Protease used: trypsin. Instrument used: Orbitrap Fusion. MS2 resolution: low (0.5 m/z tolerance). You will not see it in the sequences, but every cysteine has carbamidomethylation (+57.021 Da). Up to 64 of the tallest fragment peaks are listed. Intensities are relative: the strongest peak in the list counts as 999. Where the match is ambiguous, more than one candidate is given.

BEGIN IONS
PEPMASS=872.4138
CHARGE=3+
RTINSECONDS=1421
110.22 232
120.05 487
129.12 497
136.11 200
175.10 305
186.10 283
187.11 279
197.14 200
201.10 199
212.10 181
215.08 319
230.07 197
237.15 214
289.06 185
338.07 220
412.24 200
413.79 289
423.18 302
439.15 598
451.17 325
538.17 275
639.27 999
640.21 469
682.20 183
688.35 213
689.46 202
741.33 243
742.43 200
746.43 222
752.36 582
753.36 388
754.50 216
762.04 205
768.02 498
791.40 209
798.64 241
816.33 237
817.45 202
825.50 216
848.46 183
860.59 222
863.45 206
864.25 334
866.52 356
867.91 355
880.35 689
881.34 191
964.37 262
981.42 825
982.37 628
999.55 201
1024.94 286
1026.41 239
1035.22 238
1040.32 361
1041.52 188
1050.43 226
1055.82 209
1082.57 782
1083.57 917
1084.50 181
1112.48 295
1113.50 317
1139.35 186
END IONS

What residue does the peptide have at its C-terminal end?
That is arginine (R).

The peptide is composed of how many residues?
Residues: 22.

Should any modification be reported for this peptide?
The answer is no.

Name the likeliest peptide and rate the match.
GKLIEAEDNMNCQMTQITVTYR, probability 0.99

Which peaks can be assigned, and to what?
175.10: y1 +R, 338.07: y2 +Y, 439.15: y3 +T, 538.17: y4 +V, 639.27: y5 +T, 752.36: y6 +I, 981.42: y8 +TQ, 1112.48: y9 +M, 186.10: b2 +GK, 412.24: b4 +LI, 741.33: b7 +EAE, 688.35: b12++, 1139.35: b20++, 880.35: y7 or y14++, 866.52: prec-H2O+++, 136.11: imm Y, 640.21: y5 13C, 982.37: y8 13C

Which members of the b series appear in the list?
b2, b4, b7, b12 and b20.

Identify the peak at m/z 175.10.
m/z 175.10 represents y1, namely the last residue (R), charge 1+.